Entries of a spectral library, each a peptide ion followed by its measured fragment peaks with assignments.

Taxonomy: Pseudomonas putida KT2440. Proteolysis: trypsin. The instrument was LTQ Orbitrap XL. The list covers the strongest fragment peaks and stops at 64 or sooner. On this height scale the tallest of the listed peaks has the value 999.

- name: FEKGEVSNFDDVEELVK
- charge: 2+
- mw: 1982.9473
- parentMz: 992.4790
1294.612:999 y11
854.421:980 y15++
1133.595:719
1579.751:655 y14
690.343:410 b6
210.025:360
591.278:317 b5
1393.679:309 y12
147.113:238 y1
1132.497:233
278.111:233
1394.700:215
983.967:210 prec-NH3++
488.306:113 y4
246.181:61 y2
1207.589:55 y10
946.473:55 y8
Estimated confidence: 99%